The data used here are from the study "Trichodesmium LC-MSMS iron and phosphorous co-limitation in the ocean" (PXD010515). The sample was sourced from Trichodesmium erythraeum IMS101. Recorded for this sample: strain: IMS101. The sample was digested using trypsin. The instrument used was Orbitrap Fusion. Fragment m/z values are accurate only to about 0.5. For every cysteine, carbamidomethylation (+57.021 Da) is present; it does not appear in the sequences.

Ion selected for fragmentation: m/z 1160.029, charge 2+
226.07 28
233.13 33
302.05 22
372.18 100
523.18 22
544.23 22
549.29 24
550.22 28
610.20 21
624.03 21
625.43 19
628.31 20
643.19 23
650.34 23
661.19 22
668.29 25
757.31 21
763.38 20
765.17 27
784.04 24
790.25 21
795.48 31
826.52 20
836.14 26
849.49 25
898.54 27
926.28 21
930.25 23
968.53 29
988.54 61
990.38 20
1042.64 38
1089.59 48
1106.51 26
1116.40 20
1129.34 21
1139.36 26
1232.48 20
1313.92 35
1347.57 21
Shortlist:
- LFYDNYGVEEYYLYDPQK (confidence 0.90)
PTMs: none
Calculated monoisotopic mass: 2318.0419 Da
Intensity explained: 28%
Backbone bonds with an ion: 7 of 17
Species: Trichodesmium erythraeum
Precursor neutral mass: 2318.043 Da
Order taken from the database: L1-V8, Y14-D15, P16-K18
Peak annotations:
372.18	y3
1089.59	y8
233.13	a2
650.34	y5
926.28	y7
1347.57	y10
610.20	y9^2+
763.38	y6
625.43	a5